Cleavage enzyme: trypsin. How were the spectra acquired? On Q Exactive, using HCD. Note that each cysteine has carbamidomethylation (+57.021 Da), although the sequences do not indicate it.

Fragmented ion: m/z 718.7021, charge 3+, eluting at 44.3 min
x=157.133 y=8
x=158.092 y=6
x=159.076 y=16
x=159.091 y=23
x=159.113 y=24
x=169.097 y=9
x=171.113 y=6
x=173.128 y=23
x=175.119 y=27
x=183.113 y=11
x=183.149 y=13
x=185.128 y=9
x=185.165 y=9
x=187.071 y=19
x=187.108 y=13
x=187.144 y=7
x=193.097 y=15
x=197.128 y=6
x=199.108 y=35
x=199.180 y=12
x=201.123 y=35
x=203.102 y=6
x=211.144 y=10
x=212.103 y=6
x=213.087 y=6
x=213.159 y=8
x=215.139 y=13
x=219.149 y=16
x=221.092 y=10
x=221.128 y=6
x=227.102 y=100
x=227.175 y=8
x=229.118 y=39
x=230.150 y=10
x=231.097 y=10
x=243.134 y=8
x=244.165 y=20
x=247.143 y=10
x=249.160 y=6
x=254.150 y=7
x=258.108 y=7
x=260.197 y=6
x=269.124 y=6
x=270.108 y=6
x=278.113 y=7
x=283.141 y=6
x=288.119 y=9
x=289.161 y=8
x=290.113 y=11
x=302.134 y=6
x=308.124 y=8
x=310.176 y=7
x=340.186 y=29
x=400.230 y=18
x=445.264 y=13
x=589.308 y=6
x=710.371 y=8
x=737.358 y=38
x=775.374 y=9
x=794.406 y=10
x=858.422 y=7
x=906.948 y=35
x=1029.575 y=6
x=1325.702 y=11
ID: LDIPEIPELMIDNTDRNR
Match confidence: 90%
Modified residues: none
Mass error: +2.7 ppm
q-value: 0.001
Measured neutral mass: 2153.084 Da
Order not fixed by the main ion series: L1-D2, E5-I6, P7-D12, N13-D15
Peak identities: 158.092 y1-NH3, 175.119 y1, 201.123 a2, 229.118 b2, 289.161 y2, 340.186 int(IPE), 445.264 y3, 737.358 y12(2+), 775.374 y6, 858.422 y14(2+), 906.948 y15(2+)